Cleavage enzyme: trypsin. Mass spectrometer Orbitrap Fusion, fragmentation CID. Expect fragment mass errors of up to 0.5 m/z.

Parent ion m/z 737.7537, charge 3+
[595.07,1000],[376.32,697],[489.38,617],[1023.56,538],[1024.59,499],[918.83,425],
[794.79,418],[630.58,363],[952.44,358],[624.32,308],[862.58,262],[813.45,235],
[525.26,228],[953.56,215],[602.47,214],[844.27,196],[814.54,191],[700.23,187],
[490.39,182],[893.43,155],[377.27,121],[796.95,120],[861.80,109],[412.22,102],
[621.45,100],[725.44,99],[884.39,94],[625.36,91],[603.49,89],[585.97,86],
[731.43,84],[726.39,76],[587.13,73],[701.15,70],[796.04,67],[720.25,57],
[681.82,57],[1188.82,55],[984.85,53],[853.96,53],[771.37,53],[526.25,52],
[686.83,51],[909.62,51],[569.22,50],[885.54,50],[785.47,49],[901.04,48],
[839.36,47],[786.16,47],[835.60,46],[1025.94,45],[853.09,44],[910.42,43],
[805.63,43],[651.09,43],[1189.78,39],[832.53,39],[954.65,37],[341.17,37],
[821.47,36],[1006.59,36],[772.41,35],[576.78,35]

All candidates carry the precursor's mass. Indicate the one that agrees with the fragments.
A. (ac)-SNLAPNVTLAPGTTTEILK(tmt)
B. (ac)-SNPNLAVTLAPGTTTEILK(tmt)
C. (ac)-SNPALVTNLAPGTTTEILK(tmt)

C - (ac)-SNPALVTNLAPGTTTEILK(tmt).

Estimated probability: 0.99
What each peak is: 376.32 -> y1, 489.38 -> y2, 602.47 -> y3, 731.43 -> y4, 832.53 -> y5, 1188.82 -> y9, 595.07 -> y9++, 630.58 -> y10++, 794.79 -> y13++, 844.27 -> y14++, 341.17 -> b3, 412.22 -> b4, 525.26 -> b5, 624.32 -> b6, 725.44 -> b7, 839.36 -> b8, 952.44 -> b9, 1023.56 -> b10, 805.63 -> b16++, 861.80 -> b17++, 918.83 -> b18++, 585.97 -> y9-H2O++, 621.45 -> y10-H2O++, 785.47 -> y13-H2O++, 821.47 -> b8-H2O, 853.09 -> b17-H2O++, 909.62 -> b18-H2O++, 377.27 -> y1 iso1, 490.39 -> y2 iso1, 526.25 -> b5 iso1, 603.49 -> y3 iso1, 625.36 -> b6 iso1, 953.56 -> b9 iso1, 1189.78 -> y9 iso1